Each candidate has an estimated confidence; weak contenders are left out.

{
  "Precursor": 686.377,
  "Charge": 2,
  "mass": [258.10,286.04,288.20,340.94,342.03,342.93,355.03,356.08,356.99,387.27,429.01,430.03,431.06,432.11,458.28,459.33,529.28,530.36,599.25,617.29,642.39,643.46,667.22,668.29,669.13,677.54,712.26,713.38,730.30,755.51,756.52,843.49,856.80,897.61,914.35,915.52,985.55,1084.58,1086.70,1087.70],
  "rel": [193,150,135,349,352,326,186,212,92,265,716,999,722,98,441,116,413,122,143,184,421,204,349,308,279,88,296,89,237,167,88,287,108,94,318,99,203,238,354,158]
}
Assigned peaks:
m/z 429.01: y8(2+)
m/z 458.28: y4
m/z 642.39: y6
m/z 529.28: y5
m/z 1086.70: y10
m/z 914.35: b8
m/z 712.26: b6-H2O
m/z 843.49: b7
m/z 387.27: y3
m/z 1084.58: b10
m/z 730.30: b6
m/z 643.46: y6 M+1
m/z 985.55: b9
m/z 258.10: a2
m/z 617.29: b5
m/z 755.51: y7
m/z 1087.70: y10 M+1
m/z 286.04: b2
m/z 599.25: b5-H2O
m/z 288.20: y2
m/z 530.36: y5 M+1
m/z 459.33: y4 M+1
m/z 856.80: y8
m/z 915.52: b8 M+1
m/z 713.38: b6-H2O M+1
m/z 756.52: y7 M+1
m/z 677.54: parent-H2O(2+)
Peptide: D[Carbamidomethyl]LDDTLIAAVIR
Conf.: 50%
Alternatives: [Carbamidomethyl]-DLDDTLIAAVIR, probability 20%
Too few site-determining ions to place the modification firmly.

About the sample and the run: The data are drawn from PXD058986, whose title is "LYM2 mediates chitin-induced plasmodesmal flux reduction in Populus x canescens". Origin (species): Populus tremula x Populus alba. Sample details: strain: INRA 717-1B4; material: leaf; extract: chitin bead affinity pull-down, SDS-PAGE gel slice in-gel tryptic digest. Cleavage enzyme: trypsin. Spectra were acquired on LTQ Orbitrap Velos. Fragment m/z values are accurate only to about 0.5.